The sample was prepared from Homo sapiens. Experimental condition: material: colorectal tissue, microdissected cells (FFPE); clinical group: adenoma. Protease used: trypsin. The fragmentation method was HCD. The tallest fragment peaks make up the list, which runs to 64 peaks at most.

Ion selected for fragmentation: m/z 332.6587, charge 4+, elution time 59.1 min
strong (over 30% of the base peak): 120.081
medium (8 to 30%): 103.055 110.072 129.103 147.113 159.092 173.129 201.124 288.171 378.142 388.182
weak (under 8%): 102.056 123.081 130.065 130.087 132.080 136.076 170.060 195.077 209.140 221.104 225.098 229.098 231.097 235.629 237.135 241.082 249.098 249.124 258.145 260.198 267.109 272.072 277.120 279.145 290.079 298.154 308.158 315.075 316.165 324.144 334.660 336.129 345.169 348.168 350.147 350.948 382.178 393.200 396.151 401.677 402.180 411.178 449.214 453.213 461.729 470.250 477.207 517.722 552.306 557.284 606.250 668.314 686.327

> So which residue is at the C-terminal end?
K = lysine.

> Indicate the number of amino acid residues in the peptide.
10 residues in total.

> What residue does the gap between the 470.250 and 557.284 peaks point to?
The difference is 87.034, which corresponds to serine (S), residue mass 87.032.

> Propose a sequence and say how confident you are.
FEEHVESHWK
Match probability: 99%

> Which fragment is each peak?
147.113 -> y1 | 470.250 -> y3 | 235.629 -> y3++ | 557.284 -> y4 | 279.145 -> y4++ | 686.327 -> y5 | 393.200 -> y6++ | 461.729 -> y7++ | 308.158 -> y7+++ | 277.120 -> b2 | 129.103 -> y1-H2O | 130.087 -> y1-NH3 | 316.165 -> y2-NH3 | 668.314 -> y5-H2O | 334.660 -> y5-H2O++ | 453.213 -> y7-NH3++ | 249.124 -> a2 | 209.140 -> internal HV-CO | 225.098 -> internal SH | 237.135 -> internal HV | 249.098 -> internal EH-H2O | 267.109 -> internal EH | 324.144 -> internal HW | 378.142 -> internal EEH-H2O | 396.151 -> internal EEH | 411.178 -> internal SHW | 102.056 -> imm(E) | 110.072 -> imm(H) | 120.081 -> imm(F) | 159.092 -> imm(W)

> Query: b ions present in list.
b2.

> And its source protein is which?
Tax1-binding protein 1 (TAX1BP1, Q86VP1), residues 746 to 755.

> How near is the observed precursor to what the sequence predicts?
The calculated value is m/z 332.6571, and the resulting error is +4.8 ppm.